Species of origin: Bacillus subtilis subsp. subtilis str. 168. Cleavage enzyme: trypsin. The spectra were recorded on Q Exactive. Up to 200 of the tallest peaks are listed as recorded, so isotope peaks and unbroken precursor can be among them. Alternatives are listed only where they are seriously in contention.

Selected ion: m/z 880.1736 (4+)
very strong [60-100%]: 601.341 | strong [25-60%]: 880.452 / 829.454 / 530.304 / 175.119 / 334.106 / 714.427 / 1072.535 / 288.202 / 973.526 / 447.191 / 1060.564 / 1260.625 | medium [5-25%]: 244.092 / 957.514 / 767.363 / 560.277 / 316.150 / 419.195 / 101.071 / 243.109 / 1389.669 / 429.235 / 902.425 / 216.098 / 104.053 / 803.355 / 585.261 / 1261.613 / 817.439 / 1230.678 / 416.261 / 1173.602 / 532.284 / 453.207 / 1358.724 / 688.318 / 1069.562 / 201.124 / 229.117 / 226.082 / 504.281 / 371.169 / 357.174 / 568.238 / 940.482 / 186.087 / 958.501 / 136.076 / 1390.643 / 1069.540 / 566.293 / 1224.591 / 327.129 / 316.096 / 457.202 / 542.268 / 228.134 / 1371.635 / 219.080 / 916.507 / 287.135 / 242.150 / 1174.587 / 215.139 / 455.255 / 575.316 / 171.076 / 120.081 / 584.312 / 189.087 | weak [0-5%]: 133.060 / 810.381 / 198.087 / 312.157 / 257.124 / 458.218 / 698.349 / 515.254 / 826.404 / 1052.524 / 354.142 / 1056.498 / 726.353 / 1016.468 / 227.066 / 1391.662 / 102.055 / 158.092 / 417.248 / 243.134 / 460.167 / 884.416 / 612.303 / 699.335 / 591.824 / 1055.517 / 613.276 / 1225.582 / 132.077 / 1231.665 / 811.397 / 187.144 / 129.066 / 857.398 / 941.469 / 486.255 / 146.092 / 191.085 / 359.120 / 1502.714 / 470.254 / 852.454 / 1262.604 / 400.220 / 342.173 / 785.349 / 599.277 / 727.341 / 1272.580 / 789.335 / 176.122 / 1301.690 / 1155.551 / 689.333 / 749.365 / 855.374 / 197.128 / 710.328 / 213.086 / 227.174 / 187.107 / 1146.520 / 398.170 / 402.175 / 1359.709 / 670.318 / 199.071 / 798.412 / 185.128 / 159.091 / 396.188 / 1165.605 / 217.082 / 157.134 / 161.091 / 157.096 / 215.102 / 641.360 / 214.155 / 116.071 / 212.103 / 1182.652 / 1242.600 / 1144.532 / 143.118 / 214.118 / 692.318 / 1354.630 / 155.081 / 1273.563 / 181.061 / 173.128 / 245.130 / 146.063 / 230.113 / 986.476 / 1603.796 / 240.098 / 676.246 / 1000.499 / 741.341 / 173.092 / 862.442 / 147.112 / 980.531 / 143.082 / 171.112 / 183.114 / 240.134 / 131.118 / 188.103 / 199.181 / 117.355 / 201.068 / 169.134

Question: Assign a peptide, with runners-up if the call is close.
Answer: MSDLLQDVNQQLDQTANTLESTDQDIANQIR
Match confidence: 99%
Not ruled out: n/a

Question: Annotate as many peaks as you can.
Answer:
y1: 175.12
y2: 288.20
y3: 416.26
y4: 530.30
y5: 601.34
y6: 714.43
y7: 829.45
y8: 957.51
y9: 1072.54
y10: 1173.60
y11: 1260.63
y12: 1389.67
y14: 1603.80
b2: 219.08
b3: 334.11
b4: 447.19
b5: 560.28
b7: 803.36
b8: 902.43
b9: 1016.47
b10: 1144.53
b11: 1272.58
y1-NH3: 158.09
y5-NH3: 584.31
y8-NH3: 940.48
y8-H2O 2+: 470.25
y9-NH3: 1055.52
y11-H2O: 1242.60
y12-H2O: 1371.64
y18-H2O 2+: 1000.50
b2-H2O: 201.07
b3-H2O: 316.10
b5-H2O: 542.27
b6-H2O: 670.32
b7-H2O: 785.35
b8-H2O: 884.42
a2: 191.09
a4: 419.20
int. TA-H2O: 155.08
int. IA-CO: 157.13
int. ST-CO: 161.09
int. ST-H2O: 171.08
int. TA: 173.09
int. IA: 185.13
int. AN: 186.09
int. DV-CO: 187.11
int. TL-CO: 187.14
int. NT-CO: 188.10
int. ST: 189.09
int. TL-H2O: 197.13
int. NT-H2O: 198.09
int. ES-H2O: 199.07
int. LL-CO: 199.18
int. DL-CO: 201.12
int. QT-H2O: 212.10
int. VN: 214.12
int. LQ-CO: 214.16
int. DV: 215.10
int. TL: 215.14
int. NT: 216.10
int. ES: 217.08
int. LL: 227.17
int. DL: 229.12
int. QT: 230.11
int. LQ: 242.15
int. NQ: 243.11
int. LE: 243.13
int. QD: 244.09
int. QQ: 257.12
int. TAN: 287.14
int. SDL: 316.15
int. LQD: 357.17
int. DQD: 359.12
int. NQQ: 371.17
int. ANTL: 400.22
int. SDLL: 429.24
int. QDVN: 457.20
int. TDQD: 460.17
immonium Q: 101.07
immonium E: 102.06
immonium M: 104.05
y1 isotope: 176.12

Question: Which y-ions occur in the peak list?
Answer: y1, y2, y3, y4, y5, y6, y7, y8, y9, y10, y11, y12 and y14.